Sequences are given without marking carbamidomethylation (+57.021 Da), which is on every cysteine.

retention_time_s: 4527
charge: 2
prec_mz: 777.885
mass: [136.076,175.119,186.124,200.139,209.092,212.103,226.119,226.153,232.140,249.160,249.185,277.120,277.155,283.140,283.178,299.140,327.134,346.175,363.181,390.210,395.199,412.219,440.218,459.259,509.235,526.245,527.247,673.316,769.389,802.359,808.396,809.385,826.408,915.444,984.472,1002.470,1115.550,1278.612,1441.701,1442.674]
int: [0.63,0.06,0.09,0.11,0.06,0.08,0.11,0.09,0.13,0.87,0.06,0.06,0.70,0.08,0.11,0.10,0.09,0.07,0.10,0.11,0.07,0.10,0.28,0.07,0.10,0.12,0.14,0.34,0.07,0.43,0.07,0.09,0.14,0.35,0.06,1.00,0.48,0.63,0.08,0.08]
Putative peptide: IYYLSLEFYMGR
Confidence in the match: very high
Modifications: none; Elemental formula: C75H107N15O19S; Explained intensity: 80%; Cleavages seen: 11 of 11; Neutral mass: 1553.755 Da; Stretches of unproven order: none
Peak annotations: 136.076 = Y immonium, 175.119 = y1, 232.140 = y2, 249.160 = a2, 277.120 = int EF, 277.155 = b2, 299.140 = int YY-CO, 327.134 = int YY, 363.181 = y3, 412.219 = a3, 440.218 = b3, 526.245 = y4, 527.247 = int YYLS, 673.316 = y5, 802.359 = y6, 915.444 = y7, 984.472 = y8-H2O, 1002.470 = y8, 1115.550 = y9, 1278.612 = y10, 1441.701 = y11

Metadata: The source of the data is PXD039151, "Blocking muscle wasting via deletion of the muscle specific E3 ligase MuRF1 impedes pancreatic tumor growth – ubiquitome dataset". Source organism: Mus musculus. The study asks whether the muscle-specific E3 ubiquitin ligase MuRF1 is required for muscle wasting caused by pancreatic cancer. Wild-type and MuRF1 knockout mice received orthotopic KPC pancreatic tumor cells or saline (sham), and tibialis anterior muscles were collected over tumor progression. This dataset covers the ubiquitinome, measured on pooled muscle samples per group. Experimental condition: material: tibialis anterior muscle (pooled); extract: diGly (K-ε-GG) ubiquitin remnant peptide enrichment. Proteolysis: trypsin. MS2 spectra: HCD, acquired on Orbitrap Fusion Lumos.